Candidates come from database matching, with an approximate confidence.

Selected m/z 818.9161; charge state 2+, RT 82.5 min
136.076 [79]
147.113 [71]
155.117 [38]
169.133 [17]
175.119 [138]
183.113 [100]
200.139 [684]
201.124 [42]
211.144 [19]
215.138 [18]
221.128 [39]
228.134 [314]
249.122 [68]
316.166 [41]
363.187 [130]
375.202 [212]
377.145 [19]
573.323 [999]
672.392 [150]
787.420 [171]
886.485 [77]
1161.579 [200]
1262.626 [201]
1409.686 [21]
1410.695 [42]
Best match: NLFTGW(diox)VDVPLSEK 0.90
Elemental formula: C75H113N17O24 | Calculated mass: 1635.8144 Da | Error: +2.0 ppm | Explained intensity: 85% | Bond coverage: 8 of 13 | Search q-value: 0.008 | Measured neutral mass: 1635.818 Da | Order not shown by the fragments: N1-L2, T4-W6, P10-L11, S12-E13
Ion assignments:
136.076 [79] "unassigned"
147.113 [71] "y1+"
155.117 [38] "unassigned"
169.133 [17] "unassigned"
175.119 [138] "unassigned"
183.113 [100] "LS-H2O internal"
200.139 [684] "a2+"
201.124 [42] "LS internal"
211.144 [19] "PL internal"
215.138 [18] "unassigned"
221.128 [39] "FT-CO internal"
228.134 [314] "b2+"
249.122 [68] "FT internal"
316.166 [41] "unassigned"
363.187 [130] "y3+"
375.202 [212] "b3+"
377.145 [19] "TGW(diox) internal"
573.323 [999] "y5+"
672.392 [150] "y6+"
787.420 [171] "y7+"
886.485 [77] "y8+"
1161.579 [200] "unassigned"
1262.626 [201] "y11+"
1409.686 [21] "y12+"
1410.695 [42] "unassigned"

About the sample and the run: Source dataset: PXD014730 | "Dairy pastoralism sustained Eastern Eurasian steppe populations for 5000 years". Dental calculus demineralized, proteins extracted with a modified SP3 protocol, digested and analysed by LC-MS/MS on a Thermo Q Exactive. Digestion protease: trypsin. The data come from Q Exactive.